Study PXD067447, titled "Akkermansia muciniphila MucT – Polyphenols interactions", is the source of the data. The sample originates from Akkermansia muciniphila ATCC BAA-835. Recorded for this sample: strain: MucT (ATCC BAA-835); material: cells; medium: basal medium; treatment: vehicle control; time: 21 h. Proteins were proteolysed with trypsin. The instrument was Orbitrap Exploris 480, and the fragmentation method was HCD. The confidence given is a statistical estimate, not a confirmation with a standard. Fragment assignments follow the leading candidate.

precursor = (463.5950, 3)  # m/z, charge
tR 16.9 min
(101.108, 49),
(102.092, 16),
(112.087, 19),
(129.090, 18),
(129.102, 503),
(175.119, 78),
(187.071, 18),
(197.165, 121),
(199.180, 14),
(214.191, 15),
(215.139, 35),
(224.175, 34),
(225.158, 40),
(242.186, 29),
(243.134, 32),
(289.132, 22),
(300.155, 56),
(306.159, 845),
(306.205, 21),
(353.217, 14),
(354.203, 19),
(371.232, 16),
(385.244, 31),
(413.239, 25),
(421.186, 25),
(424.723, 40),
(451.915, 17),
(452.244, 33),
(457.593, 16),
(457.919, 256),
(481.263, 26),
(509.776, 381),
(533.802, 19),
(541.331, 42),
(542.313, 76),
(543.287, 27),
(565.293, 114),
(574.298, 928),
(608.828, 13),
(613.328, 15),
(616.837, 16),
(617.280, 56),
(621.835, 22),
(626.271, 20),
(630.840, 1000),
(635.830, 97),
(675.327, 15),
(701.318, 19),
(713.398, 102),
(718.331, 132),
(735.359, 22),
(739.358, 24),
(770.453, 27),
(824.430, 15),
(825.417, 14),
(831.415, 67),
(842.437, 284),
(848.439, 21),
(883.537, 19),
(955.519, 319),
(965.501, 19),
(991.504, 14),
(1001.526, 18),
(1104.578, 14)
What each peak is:
- 175.119: y1 +R
- 306.159: y2 +M
- 421.186: y3 +D
- 735.359: y6 +TGR
- 848.439: y7 +I
- 424.723: y7++
- 481.263: y8++ +I
- 509.776: y9++ +G
- 574.298: y10++ +E
- 630.840: y11++ +L
- 242.186: b2 +KL
- 371.232: b3 +E
- 541.331: b5 +GI
- 542.313: b10++
- 289.132: y2-NH3
- 617.280: y5-NH3
- 718.331: y6-NH3
- 831.415: y7-NH3
- 1001.526: y9-NH3
- 565.293: y10-H2O++
- 621.835: y11-H2O++
- 224.175: b2-H2O
- 225.158: b2-NH3
- 353.217: b3-H2O
- 354.203: b3-NH3
- 533.802: b10-NH3++
- 101.108: a1
- 214.191: a2
- 457.593: parent-H2O+++
- 457.919: parent-NH3+++
- 187.071: internal-EG
- 215.139: internal-IT
- 243.134: internal-LE
- 300.155: internal-LEG
- 385.244: internal-GIIT
- 413.239: internal-LEGI
- 112.087: R-NH3 immonium
Proposed peptide: KLEGIITGRDMR (99%)
Mods: none; Molecular formula: C58H105N19O18S; Bond coverage: 9 of 11; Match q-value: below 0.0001; Protein: Inosine-5'-monophosphate dehydrogenase (guaB, B2UQ38); Protein positions: 128-139; Species: Akkermansia muciniphila; Precursor neutral mass: 1387.763 Da; Order not shown by the fragments: T7-R9